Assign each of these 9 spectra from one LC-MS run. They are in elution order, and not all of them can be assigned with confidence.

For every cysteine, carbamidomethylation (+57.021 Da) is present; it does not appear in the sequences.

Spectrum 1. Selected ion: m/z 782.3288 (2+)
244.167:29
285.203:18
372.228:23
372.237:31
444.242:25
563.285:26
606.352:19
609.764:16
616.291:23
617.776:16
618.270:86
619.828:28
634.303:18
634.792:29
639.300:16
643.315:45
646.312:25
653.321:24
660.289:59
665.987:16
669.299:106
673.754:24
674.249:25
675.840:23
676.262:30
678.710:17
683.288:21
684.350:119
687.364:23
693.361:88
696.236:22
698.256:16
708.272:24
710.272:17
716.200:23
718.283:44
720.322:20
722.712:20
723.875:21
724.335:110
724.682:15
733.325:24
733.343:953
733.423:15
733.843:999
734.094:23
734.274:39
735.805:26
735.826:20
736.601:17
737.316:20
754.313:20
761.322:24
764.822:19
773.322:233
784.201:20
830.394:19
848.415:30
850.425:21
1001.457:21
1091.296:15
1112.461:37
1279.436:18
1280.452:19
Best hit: not identified
Precursor neutral mass: 1562.643 Da

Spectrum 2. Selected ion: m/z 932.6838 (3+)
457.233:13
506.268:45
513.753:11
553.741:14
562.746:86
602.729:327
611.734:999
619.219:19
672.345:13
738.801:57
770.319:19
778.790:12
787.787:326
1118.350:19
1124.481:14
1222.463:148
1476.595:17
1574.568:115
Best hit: unassigned
Precursor neutral mass: 2795.030 Da

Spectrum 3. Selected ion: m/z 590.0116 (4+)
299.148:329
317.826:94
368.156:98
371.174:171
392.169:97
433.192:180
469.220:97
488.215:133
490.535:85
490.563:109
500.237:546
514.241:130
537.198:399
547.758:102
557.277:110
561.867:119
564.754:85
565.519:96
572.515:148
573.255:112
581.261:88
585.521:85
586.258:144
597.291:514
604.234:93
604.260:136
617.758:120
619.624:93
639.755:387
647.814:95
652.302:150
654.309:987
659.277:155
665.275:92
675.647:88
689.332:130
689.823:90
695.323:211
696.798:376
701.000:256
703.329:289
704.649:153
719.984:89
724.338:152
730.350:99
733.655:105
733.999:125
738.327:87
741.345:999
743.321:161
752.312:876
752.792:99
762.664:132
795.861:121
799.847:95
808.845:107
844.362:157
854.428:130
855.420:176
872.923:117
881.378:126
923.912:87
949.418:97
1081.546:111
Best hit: no peptide assigned
Precursor neutral mass: 2356.017 Da

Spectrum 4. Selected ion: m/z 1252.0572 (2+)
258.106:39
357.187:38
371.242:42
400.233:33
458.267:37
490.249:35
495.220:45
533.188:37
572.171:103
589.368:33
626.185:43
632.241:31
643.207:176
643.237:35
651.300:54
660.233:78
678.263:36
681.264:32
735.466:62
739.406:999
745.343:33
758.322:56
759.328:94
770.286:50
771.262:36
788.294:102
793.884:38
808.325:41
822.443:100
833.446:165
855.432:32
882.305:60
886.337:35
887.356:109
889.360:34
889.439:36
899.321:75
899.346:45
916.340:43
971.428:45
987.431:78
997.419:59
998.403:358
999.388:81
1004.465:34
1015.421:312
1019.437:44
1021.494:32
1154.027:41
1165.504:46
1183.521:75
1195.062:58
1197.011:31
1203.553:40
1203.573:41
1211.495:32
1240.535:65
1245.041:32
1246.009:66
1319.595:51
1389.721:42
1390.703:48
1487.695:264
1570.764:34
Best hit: no confident match
Precursor neutral mass: 2502.100 Da

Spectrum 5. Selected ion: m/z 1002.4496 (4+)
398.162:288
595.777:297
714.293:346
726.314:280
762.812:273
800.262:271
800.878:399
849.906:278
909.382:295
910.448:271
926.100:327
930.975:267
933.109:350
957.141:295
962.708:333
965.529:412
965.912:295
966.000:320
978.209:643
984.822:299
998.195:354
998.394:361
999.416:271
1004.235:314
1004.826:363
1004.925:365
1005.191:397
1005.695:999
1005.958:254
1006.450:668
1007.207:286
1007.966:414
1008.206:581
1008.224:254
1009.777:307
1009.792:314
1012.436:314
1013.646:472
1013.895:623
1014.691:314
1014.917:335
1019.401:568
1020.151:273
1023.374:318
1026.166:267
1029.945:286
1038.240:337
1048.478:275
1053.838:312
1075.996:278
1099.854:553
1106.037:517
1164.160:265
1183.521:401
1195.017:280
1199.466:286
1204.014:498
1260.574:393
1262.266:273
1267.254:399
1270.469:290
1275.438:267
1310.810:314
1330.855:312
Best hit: no confident match
Precursor neutral mass: 4005.769 Da

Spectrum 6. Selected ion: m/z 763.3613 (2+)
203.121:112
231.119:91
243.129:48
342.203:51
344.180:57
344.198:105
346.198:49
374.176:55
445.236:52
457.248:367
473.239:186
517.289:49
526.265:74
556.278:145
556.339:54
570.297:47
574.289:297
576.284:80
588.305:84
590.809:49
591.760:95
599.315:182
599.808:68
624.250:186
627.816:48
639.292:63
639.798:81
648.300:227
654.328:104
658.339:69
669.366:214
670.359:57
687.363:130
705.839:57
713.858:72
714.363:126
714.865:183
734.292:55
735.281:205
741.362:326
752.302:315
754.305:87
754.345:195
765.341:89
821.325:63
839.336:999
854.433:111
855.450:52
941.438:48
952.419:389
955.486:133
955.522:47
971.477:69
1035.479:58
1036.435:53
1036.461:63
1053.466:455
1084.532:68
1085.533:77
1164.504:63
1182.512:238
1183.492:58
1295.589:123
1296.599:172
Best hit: no reliable match
Precursor neutral mass: 1524.708 Da

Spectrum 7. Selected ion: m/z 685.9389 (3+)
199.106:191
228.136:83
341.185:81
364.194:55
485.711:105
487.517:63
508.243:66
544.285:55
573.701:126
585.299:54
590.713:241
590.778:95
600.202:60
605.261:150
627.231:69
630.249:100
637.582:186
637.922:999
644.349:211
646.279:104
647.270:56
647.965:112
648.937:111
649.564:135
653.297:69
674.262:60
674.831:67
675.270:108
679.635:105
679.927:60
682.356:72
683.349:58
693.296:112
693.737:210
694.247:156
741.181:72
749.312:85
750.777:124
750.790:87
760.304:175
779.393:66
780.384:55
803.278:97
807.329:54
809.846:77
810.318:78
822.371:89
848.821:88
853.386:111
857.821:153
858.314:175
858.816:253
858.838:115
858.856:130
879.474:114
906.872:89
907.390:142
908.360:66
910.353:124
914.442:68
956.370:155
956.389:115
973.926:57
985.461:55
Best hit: MLDDYEEIS[+79.9663]AGDEGEFR
Reliability: very weak
Also possible: MLDDY[+79.9663]EEISAGDEGEFR, very weak
Localization is not certain.
Precursor neutral mass: 2054.795 Da
Matched peaks, taking the likeliest candidate: 508.243 [y(4)]; 679.927 [p-18^3]; 848.821 [y(14)^2]

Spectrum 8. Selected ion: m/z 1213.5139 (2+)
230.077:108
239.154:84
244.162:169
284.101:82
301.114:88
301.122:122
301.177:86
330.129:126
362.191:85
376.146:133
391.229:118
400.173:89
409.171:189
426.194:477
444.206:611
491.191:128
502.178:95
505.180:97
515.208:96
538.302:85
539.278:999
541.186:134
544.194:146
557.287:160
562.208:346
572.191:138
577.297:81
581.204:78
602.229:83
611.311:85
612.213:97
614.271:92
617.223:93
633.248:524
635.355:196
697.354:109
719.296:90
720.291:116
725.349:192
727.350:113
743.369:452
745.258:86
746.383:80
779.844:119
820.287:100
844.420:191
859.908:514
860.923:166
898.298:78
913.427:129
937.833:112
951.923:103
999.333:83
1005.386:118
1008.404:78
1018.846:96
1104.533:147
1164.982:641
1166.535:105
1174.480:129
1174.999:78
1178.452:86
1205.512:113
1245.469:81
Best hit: no reliable match
Precursor neutral mass: 2425.013 Da

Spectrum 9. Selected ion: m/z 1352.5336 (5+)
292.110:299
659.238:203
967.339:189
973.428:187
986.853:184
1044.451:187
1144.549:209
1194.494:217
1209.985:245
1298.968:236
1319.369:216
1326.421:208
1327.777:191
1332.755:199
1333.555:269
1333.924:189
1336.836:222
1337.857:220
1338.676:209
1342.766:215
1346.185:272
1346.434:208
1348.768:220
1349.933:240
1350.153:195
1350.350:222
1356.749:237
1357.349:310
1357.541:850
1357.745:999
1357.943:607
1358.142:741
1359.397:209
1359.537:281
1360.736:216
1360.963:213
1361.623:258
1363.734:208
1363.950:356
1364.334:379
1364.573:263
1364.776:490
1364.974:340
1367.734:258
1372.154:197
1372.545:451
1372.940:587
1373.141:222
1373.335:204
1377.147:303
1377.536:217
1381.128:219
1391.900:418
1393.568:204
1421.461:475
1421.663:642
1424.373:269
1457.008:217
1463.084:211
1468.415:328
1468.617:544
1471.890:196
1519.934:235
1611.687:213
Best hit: no peptide assigned
Precursor neutral mass: 6757.632 Da

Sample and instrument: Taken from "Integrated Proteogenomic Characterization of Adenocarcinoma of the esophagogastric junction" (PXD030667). Organism: Homo sapiens. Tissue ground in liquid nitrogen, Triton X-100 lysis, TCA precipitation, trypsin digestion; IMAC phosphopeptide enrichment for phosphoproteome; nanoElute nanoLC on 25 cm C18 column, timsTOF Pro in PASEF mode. For digestion, trypsin was used.